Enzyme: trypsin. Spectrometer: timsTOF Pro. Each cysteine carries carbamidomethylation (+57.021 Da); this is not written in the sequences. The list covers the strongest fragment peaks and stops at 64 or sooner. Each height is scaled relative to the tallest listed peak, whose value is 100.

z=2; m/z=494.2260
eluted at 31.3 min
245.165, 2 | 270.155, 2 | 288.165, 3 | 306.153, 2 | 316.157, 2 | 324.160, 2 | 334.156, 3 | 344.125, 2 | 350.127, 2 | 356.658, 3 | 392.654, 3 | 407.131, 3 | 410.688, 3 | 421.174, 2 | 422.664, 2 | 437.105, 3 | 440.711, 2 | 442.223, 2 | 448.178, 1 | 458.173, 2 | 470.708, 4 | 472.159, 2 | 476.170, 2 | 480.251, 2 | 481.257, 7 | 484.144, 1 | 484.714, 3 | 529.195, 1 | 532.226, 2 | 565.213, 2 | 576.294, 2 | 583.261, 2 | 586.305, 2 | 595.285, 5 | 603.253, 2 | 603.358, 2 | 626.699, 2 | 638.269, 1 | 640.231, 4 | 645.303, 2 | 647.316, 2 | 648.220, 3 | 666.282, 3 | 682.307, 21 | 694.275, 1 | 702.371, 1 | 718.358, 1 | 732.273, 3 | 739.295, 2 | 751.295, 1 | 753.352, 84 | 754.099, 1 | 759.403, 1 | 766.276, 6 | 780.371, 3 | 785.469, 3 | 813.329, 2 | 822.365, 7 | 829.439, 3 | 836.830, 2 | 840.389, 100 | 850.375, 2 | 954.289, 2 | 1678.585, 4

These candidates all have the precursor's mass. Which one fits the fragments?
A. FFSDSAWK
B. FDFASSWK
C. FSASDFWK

C. The matched b and y ions number 1 for A, 1 for B and 5 for C.

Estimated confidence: confident, 99%
Peaks accounted for:
y3 480.251
y4 595.285
y5 682.307
y6 753.352
y7-H2O 822.365
y7 840.389